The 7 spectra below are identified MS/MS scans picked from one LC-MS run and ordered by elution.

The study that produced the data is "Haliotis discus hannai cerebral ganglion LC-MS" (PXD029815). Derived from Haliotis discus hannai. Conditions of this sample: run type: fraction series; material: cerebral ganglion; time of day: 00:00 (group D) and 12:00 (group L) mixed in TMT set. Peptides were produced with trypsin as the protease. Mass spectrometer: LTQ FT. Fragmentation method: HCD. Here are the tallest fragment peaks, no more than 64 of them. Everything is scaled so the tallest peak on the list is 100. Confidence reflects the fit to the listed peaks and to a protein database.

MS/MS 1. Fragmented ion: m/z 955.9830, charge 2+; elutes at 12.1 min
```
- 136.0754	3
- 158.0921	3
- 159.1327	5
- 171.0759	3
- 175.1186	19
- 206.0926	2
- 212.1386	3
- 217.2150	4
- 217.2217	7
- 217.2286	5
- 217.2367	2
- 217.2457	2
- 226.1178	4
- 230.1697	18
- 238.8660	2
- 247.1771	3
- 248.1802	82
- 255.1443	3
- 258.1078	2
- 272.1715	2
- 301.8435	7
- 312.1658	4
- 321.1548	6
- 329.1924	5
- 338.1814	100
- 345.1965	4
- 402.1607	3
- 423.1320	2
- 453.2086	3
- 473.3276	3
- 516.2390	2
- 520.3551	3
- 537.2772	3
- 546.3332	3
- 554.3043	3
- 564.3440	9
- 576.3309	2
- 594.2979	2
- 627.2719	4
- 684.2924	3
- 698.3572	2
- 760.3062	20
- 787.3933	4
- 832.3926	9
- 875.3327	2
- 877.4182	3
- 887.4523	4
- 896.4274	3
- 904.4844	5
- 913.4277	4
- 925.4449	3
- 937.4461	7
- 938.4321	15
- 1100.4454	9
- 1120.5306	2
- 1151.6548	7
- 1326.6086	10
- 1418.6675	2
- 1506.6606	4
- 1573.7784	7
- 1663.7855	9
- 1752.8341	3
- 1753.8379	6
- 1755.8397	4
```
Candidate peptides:
1. [TMT6plex]-HSK[TMT6plex]PQDC[Carbamidomethyl]FDYR 99%
Peak annotations:
| m/z | ion |
|---|---|
| 338.1814 | y2 |
| 760.3062 | y5 |
| 175.1186 | y1 |
| 230.1697 | whole tag |
| 1100.4454 | y8 |
| 1573.7784 | b9 |
| 1151.6548 | b6 |
| 321.1548 | y2-17 |
| 787.3933 | b9^2+ |
| 136.0754 | Y immonium |
| 453.2086 | y3 |
| 158.0921 | y1-17 |
| 576.3309 | b6^2+ |
| 423.1320 | internal DC[Carbamidomethyl]F |
| 875.3327 | y6 |

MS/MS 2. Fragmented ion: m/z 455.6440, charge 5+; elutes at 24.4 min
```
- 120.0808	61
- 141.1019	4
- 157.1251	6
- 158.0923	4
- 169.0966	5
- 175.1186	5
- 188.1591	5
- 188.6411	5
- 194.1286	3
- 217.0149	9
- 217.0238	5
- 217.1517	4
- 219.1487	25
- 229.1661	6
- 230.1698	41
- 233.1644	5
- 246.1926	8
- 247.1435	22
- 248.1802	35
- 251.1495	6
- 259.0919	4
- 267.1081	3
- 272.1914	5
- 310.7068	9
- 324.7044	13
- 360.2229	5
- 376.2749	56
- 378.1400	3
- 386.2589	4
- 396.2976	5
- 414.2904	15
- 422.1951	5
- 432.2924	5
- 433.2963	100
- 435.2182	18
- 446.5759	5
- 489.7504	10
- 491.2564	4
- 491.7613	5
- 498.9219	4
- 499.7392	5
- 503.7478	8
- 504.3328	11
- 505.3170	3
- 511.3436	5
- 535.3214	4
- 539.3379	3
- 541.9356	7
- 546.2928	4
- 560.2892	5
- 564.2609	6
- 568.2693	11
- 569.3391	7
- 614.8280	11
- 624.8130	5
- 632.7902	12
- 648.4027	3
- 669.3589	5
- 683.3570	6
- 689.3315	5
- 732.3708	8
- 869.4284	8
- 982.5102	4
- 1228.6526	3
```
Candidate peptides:
1. [TMT6plex]-VFIHGTGATDHEEFAGK[TMT6plex] 90%
Peak annotations:
| m/z | ion |
|---|---|
| 433.2963 | y2 |
| 120.0808 | F immonium |
| 376.2749 | y1 |
| 230.1698 | whole tag |
| 614.8280 | b10^2+ |
| 504.3328 | y3 |
| 541.9356 | b13^3+ |
| 683.3570 | b11^2+ |
| 188.6411 | y1^2+ |
| 217.1517 | y2^2+ |
| 498.9219 | b12^3+ |
| 1228.6526 | b10 |

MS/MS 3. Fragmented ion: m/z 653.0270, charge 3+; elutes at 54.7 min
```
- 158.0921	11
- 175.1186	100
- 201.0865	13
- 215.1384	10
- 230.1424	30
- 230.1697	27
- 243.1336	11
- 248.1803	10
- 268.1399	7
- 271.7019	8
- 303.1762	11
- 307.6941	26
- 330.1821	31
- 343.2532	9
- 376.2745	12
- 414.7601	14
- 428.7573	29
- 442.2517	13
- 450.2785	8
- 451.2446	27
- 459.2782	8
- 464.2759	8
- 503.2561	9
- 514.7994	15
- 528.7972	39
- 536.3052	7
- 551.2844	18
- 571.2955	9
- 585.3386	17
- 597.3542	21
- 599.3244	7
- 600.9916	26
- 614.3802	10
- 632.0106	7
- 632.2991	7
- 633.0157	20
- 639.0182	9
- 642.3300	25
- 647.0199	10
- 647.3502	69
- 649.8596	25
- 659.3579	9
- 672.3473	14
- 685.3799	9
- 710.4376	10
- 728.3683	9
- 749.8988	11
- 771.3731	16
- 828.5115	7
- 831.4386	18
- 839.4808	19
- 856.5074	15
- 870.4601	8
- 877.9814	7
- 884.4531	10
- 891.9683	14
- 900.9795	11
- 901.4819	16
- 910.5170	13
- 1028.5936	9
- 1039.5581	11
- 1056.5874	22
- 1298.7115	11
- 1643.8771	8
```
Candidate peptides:
1. [TMT6plex]-IRDLEAELEAEQRR 99%
Peak annotations:
| m/z | ion |
|---|---|
| 175.1186 | y1 |
| 647.3502 | parent-17^3+ |
| 528.7972 | b7^2+ |
| 330.1821 | y5^2+ |
| 230.1424 | y3^2+ |
| 428.7573 | b5^2+ |
| 230.1697 | whole tag |
| 451.2446 | y7^2+ |
| 307.6941 | b3^2+ |
| 649.8596 | b9^2+ |
| 642.3300 | y5-17 |
| 1056.5874 | b7 |
| 597.3542 | b3-17 |
| 839.4808 | b5-17 |
| 551.2844 | y9^2+ |
| 585.3386 | b8^2+ |
| 901.4819 | y7 |
| 771.3731 | y6-17 |
| 856.5074 | b5 |
| 672.3473 | y11^2+ |
| 201.0865 | internal EA |
| 442.2517 | y3-17 |
| 910.5170 | b6-17 |
| 1039.5581 | b7-17 |
| 243.1336 | internal LE |
| 158.0921 | y1-17 |
| 1298.7115 | b9 |
| 749.8988 | b11^2+ |
| 884.4531 | y7-17 |
| 614.3802 | b3 |
| 215.1384 | internal LE-28 |
| 647.0199 | parent-18^3+ |
| 710.4376 | b4-17 |
| 571.2955 | y4-17 |
| 685.3799 | b10^2+ |
| 659.3579 | y5 |
| 1028.5936 | a7 |
| 343.2532 | b1 |
| 459.2782 | y3 |
| 464.2759 | b6^2+ |
| 828.5115 | a5 |

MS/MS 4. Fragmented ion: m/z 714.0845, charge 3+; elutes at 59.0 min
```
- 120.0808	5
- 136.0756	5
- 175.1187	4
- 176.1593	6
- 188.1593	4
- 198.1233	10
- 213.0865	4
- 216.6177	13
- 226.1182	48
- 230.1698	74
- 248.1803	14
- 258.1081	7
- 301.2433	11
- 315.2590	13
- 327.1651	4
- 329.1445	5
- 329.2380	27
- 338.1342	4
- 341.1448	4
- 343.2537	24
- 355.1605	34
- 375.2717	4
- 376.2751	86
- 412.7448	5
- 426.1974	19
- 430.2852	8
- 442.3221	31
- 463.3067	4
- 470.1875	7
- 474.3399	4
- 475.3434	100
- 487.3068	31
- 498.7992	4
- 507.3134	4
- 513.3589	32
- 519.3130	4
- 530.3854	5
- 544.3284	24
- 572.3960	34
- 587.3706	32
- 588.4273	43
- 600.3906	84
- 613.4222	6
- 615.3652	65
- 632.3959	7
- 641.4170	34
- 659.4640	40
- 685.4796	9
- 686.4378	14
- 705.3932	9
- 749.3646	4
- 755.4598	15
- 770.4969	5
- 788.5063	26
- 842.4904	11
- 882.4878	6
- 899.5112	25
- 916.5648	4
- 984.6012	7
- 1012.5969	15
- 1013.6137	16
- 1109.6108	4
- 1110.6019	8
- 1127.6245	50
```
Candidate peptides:
1. [TMT6plex]-VLAQNSGLDPQEAIVK[TMT6plex] 99%
Peak annotations:
| m/z | ion |
|---|---|
| 475.3434 | y2 |
| 376.2751 | y1 |
| 230.1698 | whole tag |
| 1127.6245 | b9 |
| 226.1182 | internal PQ |
| 588.4273 | y3 |
| 659.4640 | y4 |
| 355.1605 | internal PQE |
| 641.4170 | b4 |
| 513.3589 | b3 |
| 442.3221 | b2 |
| 329.2380 | b1 |
| 788.5063 | y5 |
| 899.5112 | b7 |
| 426.1974 | internal PQEA |
| 1013.6137 | y7 |
| 1012.5969 | b8 |
| 755.4598 | b5 |
| 301.2433 | a1 |
| 842.4904 | b6 |
| 198.1233 | internal PQ-28 |
| 1110.6019 | b9-17 |
| 258.1081 | internal QE |
| 984.6012 | a8 |
| 470.1875 | internal DPQE |
| 882.4878 | b7-17 |
| 613.4222 | a4 |
| 770.4969 | y5-18 |
| 329.1445 | internal QEA |
| 341.1448 | internal DPQ |
| 916.5648 | y6 |
| 498.7992 | y7-17^2+ |
| 1109.6108 | b9-18 |
| 507.3134 | y7^2+ |
| 213.0865 | internal DP |

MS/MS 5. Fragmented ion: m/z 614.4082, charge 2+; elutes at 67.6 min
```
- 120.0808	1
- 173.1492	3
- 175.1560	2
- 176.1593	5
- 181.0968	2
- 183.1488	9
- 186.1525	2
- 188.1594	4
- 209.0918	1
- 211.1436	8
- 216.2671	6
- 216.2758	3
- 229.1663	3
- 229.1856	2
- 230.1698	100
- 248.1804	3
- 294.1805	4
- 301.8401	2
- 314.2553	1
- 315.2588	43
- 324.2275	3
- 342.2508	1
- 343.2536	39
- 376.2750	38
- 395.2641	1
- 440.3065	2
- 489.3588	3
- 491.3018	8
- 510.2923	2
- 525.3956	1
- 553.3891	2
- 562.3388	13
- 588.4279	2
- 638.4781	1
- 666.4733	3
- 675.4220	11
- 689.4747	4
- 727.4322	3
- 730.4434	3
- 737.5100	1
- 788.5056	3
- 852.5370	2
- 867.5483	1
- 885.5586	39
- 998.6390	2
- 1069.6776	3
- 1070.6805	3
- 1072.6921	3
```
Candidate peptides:
1. [TMT6plex]-IPLLADK[TMT6plex] 99%
Peak annotations:
| m/z | ion |
|---|---|
| 230.1698 | whole tag |
| 315.2588 | a1 |
| 343.2536 | b1 |
| 885.5586 | y6 |
| 376.2750 | y1 |
| 562.3388 | y3 |
| 675.4220 | y4 |
| 183.1488 | internal PL-28 |
| 491.3018 | y2 |
| 211.1436 | internal PL |
| 788.5056 | y5 |
| 324.2275 | internal PLL |
| 666.4733 | b4 |
| 553.3891 | b3 |
| 852.5370 | b6 |
| 510.2923 | internal PLLAD |
| 440.3065 | b2 |
| 395.2641 | internal PLLA |
| 638.4781 | a4 |
| 867.5483 | y6-18 |
| 737.5100 | b5 |
| 525.3956 | a3 |

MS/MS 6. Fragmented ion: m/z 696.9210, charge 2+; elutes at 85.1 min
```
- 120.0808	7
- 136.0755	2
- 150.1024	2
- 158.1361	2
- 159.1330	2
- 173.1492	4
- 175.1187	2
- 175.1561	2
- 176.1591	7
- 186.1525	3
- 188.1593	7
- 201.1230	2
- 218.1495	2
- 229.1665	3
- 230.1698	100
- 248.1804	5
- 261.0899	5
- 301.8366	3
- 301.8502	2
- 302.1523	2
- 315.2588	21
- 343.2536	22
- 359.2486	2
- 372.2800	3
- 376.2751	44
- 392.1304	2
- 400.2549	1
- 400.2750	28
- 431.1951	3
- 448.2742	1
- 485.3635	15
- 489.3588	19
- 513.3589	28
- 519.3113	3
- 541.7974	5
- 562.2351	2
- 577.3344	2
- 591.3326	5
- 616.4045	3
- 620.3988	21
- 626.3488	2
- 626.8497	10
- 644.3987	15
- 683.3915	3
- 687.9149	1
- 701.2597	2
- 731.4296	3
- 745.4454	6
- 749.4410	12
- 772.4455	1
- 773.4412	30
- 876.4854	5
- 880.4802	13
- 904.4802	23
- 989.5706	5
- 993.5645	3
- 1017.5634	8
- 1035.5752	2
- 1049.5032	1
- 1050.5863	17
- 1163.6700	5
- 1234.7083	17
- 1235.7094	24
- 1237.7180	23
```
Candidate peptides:
1. [TMT6plex]-LGLMEMIK[TMT6plex] 99%
Peak annotations:
| m/z | ion |
|---|---|
| 230.1698 | whole tag |
| 376.2751 | y1 |
| 773.4412 | b5 |
| 400.2750 | b2 |
| 513.3589 | b3 |
| 904.4802 | b6 |
| 343.2536 | b1 |
| 315.2588 | a1 |
| 620.3988 | y3 |
| 489.3588 | y2 |
| 1050.5863 | y7 |
| 644.3987 | b4 |
| 485.3635 | a3 |
| 880.4802 | y5 |
| 749.4410 | y4 |
| 1017.5634 | b7 |
| 745.4454 | a5 |
| 261.0899 | internal ME |
| 876.4854 | a6 |
| 989.5706 | a7 |
| 616.4045 | a4 |
| 993.5645 | y6 |
| 372.2800 | a2 |
| 731.4296 | y4-18 |
| 431.1951 | internal GLME |
| 392.1304 | internal MEM |
| 302.1523 | internal GLM |
| 359.2486 | y1-17 |
| 687.9149 | parent-18^2+ |

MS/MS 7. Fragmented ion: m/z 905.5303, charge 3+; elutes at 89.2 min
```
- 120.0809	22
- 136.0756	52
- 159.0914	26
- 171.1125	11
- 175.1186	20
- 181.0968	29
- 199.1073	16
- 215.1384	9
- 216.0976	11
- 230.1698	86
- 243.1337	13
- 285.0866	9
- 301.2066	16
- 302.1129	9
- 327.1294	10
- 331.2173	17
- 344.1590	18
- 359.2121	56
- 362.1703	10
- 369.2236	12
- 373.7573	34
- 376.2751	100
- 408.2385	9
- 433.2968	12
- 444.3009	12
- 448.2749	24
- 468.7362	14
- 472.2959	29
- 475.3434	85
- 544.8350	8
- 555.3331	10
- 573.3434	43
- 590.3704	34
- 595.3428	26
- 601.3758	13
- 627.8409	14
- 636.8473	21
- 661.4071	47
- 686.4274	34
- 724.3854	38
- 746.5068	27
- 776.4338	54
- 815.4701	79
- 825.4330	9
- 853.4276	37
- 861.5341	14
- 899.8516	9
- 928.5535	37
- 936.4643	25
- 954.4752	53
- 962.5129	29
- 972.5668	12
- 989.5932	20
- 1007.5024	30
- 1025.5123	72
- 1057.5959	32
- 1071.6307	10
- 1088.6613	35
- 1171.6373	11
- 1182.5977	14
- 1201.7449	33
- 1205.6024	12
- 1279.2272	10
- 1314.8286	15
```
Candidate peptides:
1. [TMT6plex]-EITIELENTQIIVQDLTK[TMT6plex]R 99%
Peak annotations:
| m/z | ion |
|---|---|
| 230.1698 | whole tag |
| 815.4701 | b5 |
| 359.2121 | b1 |
| 573.3434 | b3 |
| 928.5535 | b6 |
| 1088.6613 | y7 |
| 373.7573 | y4^2+ |
| 686.4274 | b4 |
| 1201.7449 | y8 |
| 1057.5959 | b7 |
| 472.2959 | b2 |
| 746.5068 | y4 |
| 175.1186 | y1 |
| 989.5932 | y6 |
| 331.2173 | a1 |
| 1314.8286 | y9 |
| 861.5341 | y5 |
| 601.3758 | y8^2+ |
| 972.5668 | y6-17 |
| 444.3009 | a2 |
| 1171.6373 | b8 |
| 555.3331 | b3-18 |
| 899.8516 | parent-17^3+ |
| 544.8350 | y7^2+ |